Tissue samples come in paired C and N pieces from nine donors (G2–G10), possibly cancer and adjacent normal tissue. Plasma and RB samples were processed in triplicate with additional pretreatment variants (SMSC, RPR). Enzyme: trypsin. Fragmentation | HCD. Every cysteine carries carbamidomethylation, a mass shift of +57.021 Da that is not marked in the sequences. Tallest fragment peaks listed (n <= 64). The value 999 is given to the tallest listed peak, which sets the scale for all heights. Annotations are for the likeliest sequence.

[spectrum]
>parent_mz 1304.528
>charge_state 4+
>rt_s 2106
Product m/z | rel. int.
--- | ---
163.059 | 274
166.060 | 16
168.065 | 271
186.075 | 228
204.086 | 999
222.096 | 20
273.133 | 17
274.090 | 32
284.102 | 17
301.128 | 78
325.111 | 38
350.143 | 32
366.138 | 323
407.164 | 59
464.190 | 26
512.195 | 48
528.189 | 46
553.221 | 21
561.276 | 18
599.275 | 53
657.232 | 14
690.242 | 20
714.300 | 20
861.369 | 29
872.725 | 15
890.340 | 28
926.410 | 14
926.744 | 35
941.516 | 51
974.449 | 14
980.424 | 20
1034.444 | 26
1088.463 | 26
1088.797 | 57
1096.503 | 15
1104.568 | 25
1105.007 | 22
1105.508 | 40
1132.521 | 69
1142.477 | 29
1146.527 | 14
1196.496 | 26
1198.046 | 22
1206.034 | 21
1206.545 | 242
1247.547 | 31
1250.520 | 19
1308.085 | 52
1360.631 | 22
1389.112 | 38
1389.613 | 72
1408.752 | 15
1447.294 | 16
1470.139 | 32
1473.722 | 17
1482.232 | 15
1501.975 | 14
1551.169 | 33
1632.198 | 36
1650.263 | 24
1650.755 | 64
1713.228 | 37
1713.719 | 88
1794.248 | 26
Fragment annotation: no ion series assigned
Leading candidate: none found